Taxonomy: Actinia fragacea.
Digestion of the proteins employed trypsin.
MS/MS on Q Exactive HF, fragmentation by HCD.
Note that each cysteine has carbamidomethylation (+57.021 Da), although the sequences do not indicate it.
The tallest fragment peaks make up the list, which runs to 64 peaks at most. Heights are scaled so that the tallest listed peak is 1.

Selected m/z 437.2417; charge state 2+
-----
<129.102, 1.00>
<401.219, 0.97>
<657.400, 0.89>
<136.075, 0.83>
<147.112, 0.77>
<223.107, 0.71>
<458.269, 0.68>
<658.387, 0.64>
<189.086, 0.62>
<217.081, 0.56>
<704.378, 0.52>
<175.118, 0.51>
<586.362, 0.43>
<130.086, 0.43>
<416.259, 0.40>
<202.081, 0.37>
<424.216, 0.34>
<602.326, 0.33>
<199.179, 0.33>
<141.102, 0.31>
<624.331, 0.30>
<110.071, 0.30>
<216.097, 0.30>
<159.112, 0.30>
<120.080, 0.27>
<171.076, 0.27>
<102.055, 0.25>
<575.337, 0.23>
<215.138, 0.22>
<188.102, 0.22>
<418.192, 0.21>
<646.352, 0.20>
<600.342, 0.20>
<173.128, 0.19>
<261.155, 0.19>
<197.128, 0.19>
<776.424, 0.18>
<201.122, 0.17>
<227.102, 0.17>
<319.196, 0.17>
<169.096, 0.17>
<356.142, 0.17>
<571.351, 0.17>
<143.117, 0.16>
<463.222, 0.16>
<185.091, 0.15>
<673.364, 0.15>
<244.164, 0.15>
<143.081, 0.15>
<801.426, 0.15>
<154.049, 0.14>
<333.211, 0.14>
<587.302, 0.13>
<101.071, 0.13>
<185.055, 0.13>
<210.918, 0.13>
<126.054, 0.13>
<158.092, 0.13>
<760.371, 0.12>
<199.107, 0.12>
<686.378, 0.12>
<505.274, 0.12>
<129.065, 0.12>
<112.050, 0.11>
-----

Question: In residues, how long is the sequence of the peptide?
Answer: 9 residues in total.

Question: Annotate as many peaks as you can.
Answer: y1 at 175.118, y4 at 416.259, y6 at 586.362, y7 at 657.400, b2 at 217.081, y1-NH3 at 158.092, a2 at 189.086, imm. E at 102.055

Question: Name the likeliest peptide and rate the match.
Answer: SEAGIAAVR
Confidence: 0.98

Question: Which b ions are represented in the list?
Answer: b2.